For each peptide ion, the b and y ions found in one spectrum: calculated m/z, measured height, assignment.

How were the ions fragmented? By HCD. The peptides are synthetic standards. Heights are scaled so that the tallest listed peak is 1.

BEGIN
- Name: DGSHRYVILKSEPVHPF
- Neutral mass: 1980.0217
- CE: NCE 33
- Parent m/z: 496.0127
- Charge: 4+
# Mass intensity Ion
166.086 0.466 y1
173.056 0.056 b2
263.139 1.000 y2
277.128 0.078 b5^2
298.663 0.128 y5^2
358.659 0.099 b6^2
400.198 0.100 y3
408.193 0.244 b7^2
462.577 0.028 b12^3
464.735 0.212 b8^2
494.928 0.050 b13^3
499.266 0.037 y4
521.277 0.101 b9^2
553.248 0.046 b5
573.637 0.047 b15^3
574.654 0.022 y14^3
583.832 0.043 y10^2
585.325 0.060 b10^2
596.319 0.270 y5
603.665 0.045 y15^3
622.672 0.045 y16^3
628.841 0.042 b11^2
693.362 0.074 b12^2
716.311 0.026 b6
725.362 0.023 y6
741.889 0.034 b13^2
791.423 0.093 b14^2
812.394 0.068 y7
815.379 0.113 b7
928.464 0.108 b8
940.489 0.024 y8
1041.548 0.098 b9
END

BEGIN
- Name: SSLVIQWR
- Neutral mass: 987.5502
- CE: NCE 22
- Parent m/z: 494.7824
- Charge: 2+
# Mass intensity Ion
175.071 0.122 b2
175.119 0.037 y1
288.155 0.342 b3
301.674 0.021 y4^2
351.208 0.028 y5^2
361.198 0.118 y2
387.224 0.290 b4
407.750 0.203 y6^2
451.266 0.027 y7^2
489.257 0.319 y3
500.308 0.051 b5
602.341 1.000 y4
628.366 0.015 b6
701.409 0.613 y5
814.493 0.188 y6
901.525 0.006 y7
END

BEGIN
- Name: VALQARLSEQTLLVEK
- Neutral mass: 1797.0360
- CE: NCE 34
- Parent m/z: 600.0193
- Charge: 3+
# Mass intensity Ion
147.113 0.275 y1
171.113 0.621 b2
276.155 0.401 y2
284.197 0.063 b3
320.200 0.009 b6^2
375.224 0.361 y3
412.255 0.023 b4
488.308 0.267 y4
548.809 0.027 b10^2
599.333 0.126 b11^2
601.392 0.127 y5
639.394 0.031 b6
658.383 0.070 y11^2
693.901 0.458 y12^2
702.440 0.147 y6
752.478 0.013 b7
757.930 0.719 y13^2
814.473 1.000 y14^2
830.498 0.061 y7
839.510 0.029 b8
849.991 0.787 y15^2
959.541 0.032 y8
968.552 0.053 b9
1046.573 0.032 y9
1096.611 0.024 b10
1159.657 0.020 y10
1197.659 0.014 b11
1423.827 0.058 b13
END

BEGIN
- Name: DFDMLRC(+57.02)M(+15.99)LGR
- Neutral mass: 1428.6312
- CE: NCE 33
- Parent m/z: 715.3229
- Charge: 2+
# Mass intensity Ion
175.119 0.584 y1
232.140 0.199 y2
263.103 0.377 b2
345.224 0.062 y3
378.130 0.768 b3
461.241 0.049 y7^2
509.170 0.128 b4
526.762 0.990 y8^2
584.275 0.078 y9^2
622.254 0.049 b5
652.291 0.168 y5
657.809 1.000 y10^2
778.355 0.079 b6
938.386 0.100 b7
1085.421 0.073 b8
1255.527 0.076 b10
END

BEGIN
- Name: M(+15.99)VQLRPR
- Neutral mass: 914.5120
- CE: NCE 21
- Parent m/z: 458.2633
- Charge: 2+
# Mass intensity Ion
175.119 0.423 y1
247.111 0.591 b2
272.172 1.000 y2
644.355 0.522 b5
669.415 0.474 y5
END

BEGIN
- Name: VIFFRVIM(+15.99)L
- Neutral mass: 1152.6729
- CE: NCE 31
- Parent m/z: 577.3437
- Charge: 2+
# Mass intensity Ion
132.102 0.028 y1
213.160 0.337 b2
279.137 0.143 y2
332.202 0.081 b5^2
360.228 0.021 b3
381.737 0.003 b6^2
392.221 0.022 y3
438.279 0.003 b7^2
471.267 0.017 y7^2
511.796 0.003 b8^2
527.810 0.003 y8^2
647.391 0.060 y5
663.398 0.105 b5
762.466 0.048 b6
794.459 0.195 y6
875.550 0.112 b7
941.528 1.000 y7
1022.586 0.031 b8
1054.612 0.053 y8
END

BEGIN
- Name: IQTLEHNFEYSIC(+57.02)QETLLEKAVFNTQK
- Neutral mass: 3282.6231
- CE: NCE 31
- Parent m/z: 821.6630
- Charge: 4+
# Mass intensity Ion
147.113 0.440 y1
242.150 0.686 b2
275.171 0.299 y2
376.219 0.100 y3
490.262 0.112 y4
532.790 0.077 y9^2
637.330 0.336 y5
638.304 0.081 b10^2
696.398 0.116 y12^2
807.436 0.477 y7
824.949 0.158 y14^2
900.443 0.131 y22^3
904.964 1.000 y15^2
943.457 0.106 y23^3
961.506 0.348 y16^2
983.495 0.108 b8
1005.022 0.476 y17^2
1014.834 0.462 y25^3
1057.520 0.140 y26^3
1064.573 0.387 y9
1086.554 0.164 y18^2
1112.537 0.408 b9
1177.658 0.307 y10
1224.609 0.119 y20^2
END

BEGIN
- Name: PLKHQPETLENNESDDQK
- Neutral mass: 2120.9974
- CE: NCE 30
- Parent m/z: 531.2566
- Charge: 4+
# Mass intensity Ion
147.113 0.120 y1
202.124 0.034 b5^3
253.116 0.039 y4^2
275.171 0.218 y2
390.198 0.102 y3
391.880 0.049 b10^3
415.730 0.081 b7^2
466.253 0.304 b8^2
467.909 0.057 b12^3
505.225 0.347 y4
522.795 0.600 b9^2
587.317 0.534 b10^2
592.257 1.000 y5
604.357 0.095 b5
644.338 0.500 b11^2
701.360 0.461 b12^2
721.300 0.182 y6
765.881 0.063 b13^2
END

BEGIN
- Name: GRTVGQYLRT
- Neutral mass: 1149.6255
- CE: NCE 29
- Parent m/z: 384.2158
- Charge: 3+
# Mass intensity Ion
120.066 0.048 y1
158.092 0.022 b3^2
195.129 0.018 y3^2
207.627 0.007 b4^2
214.130 0.059 b2
236.137 0.031 b5^2
276.167 0.273 y2
276.661 0.061 y4^2
300.167 0.035 b6^2
315.178 0.112 b3
381.698 0.012 b7^2
389.251 0.901 y3
414.246 0.042 b4
438.240 0.011 b8^2
471.267 0.276 b5
516.291 0.051 b9^2
552.314 1.000 y4
599.326 0.363 b6
680.373 0.057 y5
737.394 0.068 y6
762.389 0.030 b7
836.462 0.032 y7
END

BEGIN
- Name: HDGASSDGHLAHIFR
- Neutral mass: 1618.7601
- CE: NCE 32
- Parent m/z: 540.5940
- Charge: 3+
# Mass intensity Ion
175.119 0.238 y1
253.093 0.623 b2
286.669 0.072 y4^2
310.115 0.038 b3
322.187 0.279 y2
378.729 0.053 y6^2
381.152 0.079 b4
432.665 0.722 b9^2
435.271 0.210 y3
447.259 0.135 y7^2
468.184 0.039 b5
475.770 0.388 y8^2
489.207 0.230 b10^2
524.726 0.108 b11^2
533.283 0.036 y9^2
555.216 0.021 b6
572.330 0.517 y4
576.799 0.076 y10^2
593.255 0.102 b12^2
620.315 0.195 y11^2
643.367 1.000 y5
649.797 0.033 b13^2
655.834 0.075 y12^2
670.243 0.212 b7
684.344 0.578 y13^2
723.331 0.027 b14^2
727.264 0.441 b8
741.858 0.549 y14^2
756.452 0.605 y6
864.323 0.090 b9
893.510 0.056 y7
950.532 0.078 y8
1048.444 0.054 b11
1065.559 0.043 y9
1152.591 0.037 y10
1239.623 0.022 y11
END

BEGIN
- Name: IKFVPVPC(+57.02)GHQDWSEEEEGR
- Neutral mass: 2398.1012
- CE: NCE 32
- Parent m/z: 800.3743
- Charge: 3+
# Mass intensity Ion
175.119 0.035 y1
232.140 0.062 y2
242.186 0.163 b2
361.183 0.036 y3
389.255 0.163 b3
488.323 0.081 b4
490.226 0.026 y4
619.268 0.040 y5
729.798 0.076 y12^2
748.311 0.067 y6
809.813 0.037 y13^2
835.343 0.073 y7
858.339 1.000 y14^2
907.874 0.076 y15^2
956.400 0.398 y16^2
1005.934 0.062 y17^2
1021.422 0.119 y8
1079.468 0.076 y18^2
1135.608 0.046 b10
1136.449 0.102 y9
1264.508 0.068 y10
1458.588 0.041 y12
1715.671 0.061 y14
END

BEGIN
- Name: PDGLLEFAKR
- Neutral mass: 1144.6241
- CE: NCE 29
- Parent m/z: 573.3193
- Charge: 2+
# Mass intensity Ion
175.119 0.272 y1
213.087 0.360 b2
270.108 0.446 b3
303.214 0.061 y2
374.251 0.101 y3
382.227 0.058 y6^2
383.193 0.393 b4
467.279 0.483 y8^2
496.277 0.118 b5
521.319 0.336 y4
524.793 0.245 y9^2
625.319 0.078 b6
650.362 0.700 y5
763.446 1.000 y6
772.388 0.031 b7
843.425 0.028 b8
876.530 0.125 y7
933.552 0.640 y8
971.520 0.013 b9
1048.579 0.653 y9
END

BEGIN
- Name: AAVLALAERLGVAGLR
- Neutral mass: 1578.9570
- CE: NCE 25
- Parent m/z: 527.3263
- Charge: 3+
# Mass intensity Ion
143.081 0.106 b2
175.119 0.019 y1
242.150 0.267 b3
345.224 0.022 y3
355.234 0.104 b4
416.262 0.042 y4
426.271 0.077 b5
448.272 0.068 b9^2
485.793 0.113 y9^2
515.330 0.019 y5
521.312 0.367 y10^2
539.355 0.028 b6
572.352 0.058 y6
577.854 0.459 y11^2
610.392 0.021 b7
613.372 1.000 y12^2
669.914 0.875 y13^2
719.449 0.347 y14^2
754.967 0.046 y15^2
END